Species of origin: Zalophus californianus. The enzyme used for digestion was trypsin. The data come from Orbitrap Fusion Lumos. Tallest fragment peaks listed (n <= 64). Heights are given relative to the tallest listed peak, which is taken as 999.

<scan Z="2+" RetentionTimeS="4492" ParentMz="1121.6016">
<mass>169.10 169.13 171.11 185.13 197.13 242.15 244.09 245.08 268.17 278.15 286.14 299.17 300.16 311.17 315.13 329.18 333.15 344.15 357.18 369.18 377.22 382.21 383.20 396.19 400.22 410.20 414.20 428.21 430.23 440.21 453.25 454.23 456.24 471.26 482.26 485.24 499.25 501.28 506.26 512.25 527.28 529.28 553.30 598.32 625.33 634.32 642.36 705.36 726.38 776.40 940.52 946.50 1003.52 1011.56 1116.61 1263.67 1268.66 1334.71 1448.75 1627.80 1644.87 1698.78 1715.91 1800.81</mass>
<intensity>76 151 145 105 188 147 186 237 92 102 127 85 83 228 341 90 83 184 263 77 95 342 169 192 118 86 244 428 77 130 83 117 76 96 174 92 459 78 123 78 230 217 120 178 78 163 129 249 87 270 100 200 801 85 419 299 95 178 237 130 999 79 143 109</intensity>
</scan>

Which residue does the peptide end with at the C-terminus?
K, that is, lysine.

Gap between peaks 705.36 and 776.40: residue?
Between the peaks lies a gap of 71.04, matching alanine (A), for which the residue mass is 71.04.

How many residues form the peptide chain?
Number of residues: 23.

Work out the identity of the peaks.
278.15 y2 +MK | 377.22 y3 +V | 506.26 y4 +E | 634.32 y5 +Q | 705.36 y6 +A | 776.40 y7 +A | 946.50 y9 +GL | 1003.52 y10 +G | 1116.61 y11 +I | 1263.67 y12 +F | 1334.71 y13 +A | 1448.75 y14 +N | 1644.87 y16 +PV | 1715.91 y17 +A | 171.11 b2 +VA | 242.15 b3 +A | 299.17 b4 +G | 414.20 b5 +D | 527.28 b6 +L | 598.32 b7 +A | 396.19 b5-H2O | 169.10 int. AP | 169.13 int. PV-CO | 185.13 int. LA | 197.13 int. PV | 244.09 int. AGD | 268.17 int. APV | 286.14 int. GDL | 300.16 int. DLA | 311.17 int. PVN | 315.13 int. AAGD | 333.15 int. NAF | 357.18 int. QEV | 382.21 int. APVN | 428.21 int. AQEV | 529.28 int. PVNAF | 642.36 int. PVNAFI

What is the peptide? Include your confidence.
VAAGDLAPVNAFIGGLAAQEVMK
Reliability: 99%

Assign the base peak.
It is y16 at m/z 1644.87: the last 16 residues (PVNAFIGGLAAQEVMK), charge 1+.

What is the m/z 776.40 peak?
Assignment for m/z 776.40: y7, i.e. the last 7 residues (AAQEVMK), charge 1+.